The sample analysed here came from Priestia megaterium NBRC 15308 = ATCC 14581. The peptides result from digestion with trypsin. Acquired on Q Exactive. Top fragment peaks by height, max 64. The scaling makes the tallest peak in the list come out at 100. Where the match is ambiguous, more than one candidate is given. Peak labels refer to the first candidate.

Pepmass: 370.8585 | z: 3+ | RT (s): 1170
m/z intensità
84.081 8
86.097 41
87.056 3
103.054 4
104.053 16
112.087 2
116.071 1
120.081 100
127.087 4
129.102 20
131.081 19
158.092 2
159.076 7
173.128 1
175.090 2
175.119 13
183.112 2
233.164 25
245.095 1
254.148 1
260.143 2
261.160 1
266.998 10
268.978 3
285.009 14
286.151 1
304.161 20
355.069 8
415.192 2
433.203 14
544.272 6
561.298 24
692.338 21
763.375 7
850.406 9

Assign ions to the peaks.
175.119  y1 +R
304.161  y2 +E
433.203  y3 +E
561.298  y4 +K
692.338  y5 +M
763.375  y6 +A
850.406  y7 +S
261.160  b2 +FI
158.092  y1-NH3
286.151  y2-H2O
415.192  y3-H2O
544.272  y4-NH3
233.164  a2
131.081  internal-SA-CO
159.076  internal-SA
260.143  internal-MK
84.081  imm K-NH3
86.097  imm L/I
104.053  imm M
112.087  imm R-NH3
120.081  imm F

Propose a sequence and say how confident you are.
FISAMKEER, secure

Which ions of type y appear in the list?
y1, y2, y3, y4, y5, y6 and y7.

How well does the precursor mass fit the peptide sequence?
The calculated m/z comes out at 370.8586, for an error of -0.2 ppm.

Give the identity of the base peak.
The peak at m/z 120.081 is the ion imm F, which here means the immonium ion of phenylalanine.